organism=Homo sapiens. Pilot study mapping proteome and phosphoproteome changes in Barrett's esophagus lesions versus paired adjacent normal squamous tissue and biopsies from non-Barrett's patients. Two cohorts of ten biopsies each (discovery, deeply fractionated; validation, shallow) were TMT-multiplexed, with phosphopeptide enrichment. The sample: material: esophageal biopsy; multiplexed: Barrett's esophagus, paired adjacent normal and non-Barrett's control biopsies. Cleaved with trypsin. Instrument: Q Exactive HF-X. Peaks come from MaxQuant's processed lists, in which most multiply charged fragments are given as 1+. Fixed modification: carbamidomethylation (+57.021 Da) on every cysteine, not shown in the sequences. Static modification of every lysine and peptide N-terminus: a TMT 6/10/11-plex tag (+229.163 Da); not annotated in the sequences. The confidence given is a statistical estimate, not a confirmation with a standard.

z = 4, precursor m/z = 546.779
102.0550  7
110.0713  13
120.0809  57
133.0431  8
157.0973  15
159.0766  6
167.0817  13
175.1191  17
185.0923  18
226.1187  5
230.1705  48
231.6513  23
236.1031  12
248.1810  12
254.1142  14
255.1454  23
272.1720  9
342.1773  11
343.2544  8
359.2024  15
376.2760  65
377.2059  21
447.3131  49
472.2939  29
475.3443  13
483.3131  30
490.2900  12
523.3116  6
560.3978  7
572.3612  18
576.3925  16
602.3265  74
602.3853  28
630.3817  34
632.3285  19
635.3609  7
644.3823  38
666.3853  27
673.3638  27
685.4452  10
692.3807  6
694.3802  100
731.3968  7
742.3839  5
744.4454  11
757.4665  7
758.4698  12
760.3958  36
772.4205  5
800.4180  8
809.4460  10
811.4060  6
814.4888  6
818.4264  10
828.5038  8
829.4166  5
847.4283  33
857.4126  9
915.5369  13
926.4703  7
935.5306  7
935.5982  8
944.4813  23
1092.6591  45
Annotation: 376.2760 y1 +K, 447.3131 y2 +A, 560.3978 y3 +I, 343.2544 b1 +I, 472.2939 b2 +E, 632.3285 b3 +C, 731.3968 b4 +V, 818.4264 b5 +S, 800.4180 b5-18, 102.0550 imm(E), 133.0431 imm(C(cam)), 230.1705 tag ion
Matches: {"IECVSAETTEDCIAK": "confident, 99%"}
Chemical formula: C85[13C]8H156N20[15N]2O33S2
Intensity explained: 21%
Backbone bonds with an ion: 8 of 14
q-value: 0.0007
Source protein: Serotransferrin (TF, P02787)
Organism: Homo sapiens
Neutral mass: 2183.087 Da